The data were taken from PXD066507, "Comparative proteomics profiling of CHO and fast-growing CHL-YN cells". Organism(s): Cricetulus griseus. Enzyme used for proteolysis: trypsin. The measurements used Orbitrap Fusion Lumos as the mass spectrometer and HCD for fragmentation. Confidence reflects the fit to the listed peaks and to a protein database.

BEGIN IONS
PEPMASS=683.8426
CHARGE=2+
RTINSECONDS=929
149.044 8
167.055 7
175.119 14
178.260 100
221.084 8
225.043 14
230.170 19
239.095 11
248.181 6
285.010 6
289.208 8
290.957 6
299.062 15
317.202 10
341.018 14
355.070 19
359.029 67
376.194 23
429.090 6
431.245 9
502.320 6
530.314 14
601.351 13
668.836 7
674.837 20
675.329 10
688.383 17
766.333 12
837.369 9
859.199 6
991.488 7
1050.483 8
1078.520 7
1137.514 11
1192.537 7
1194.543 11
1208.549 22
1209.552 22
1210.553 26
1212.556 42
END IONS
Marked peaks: y1 175.119 | y3 376.194 | y7 766.333 | y8 837.369 | y11 1050.483 | b1 317.202 | b3 431.245 | b4 530.314 | b5 601.351 | b6 688.383 | b9 991.488 | b10 1078.520 | a1 289.208 | a4 502.320 | precursor-H2O^2+ 674.837 | precursor-NH3^2+ 675.329 | whole tag 230.170
Top hit: (+229.16)-SGGVASSSESNR - very high, 99%
Modifications: a TMT 6/10/11-plex tag on the N-terminus
Calculated monoisotopic mass: 1365.6687 Da
Mass error: +1.4 ppm
Share of listed intensity explained: 32%
Observed mass: 1365.671 Da
Order not shown by the fragments: S7-E9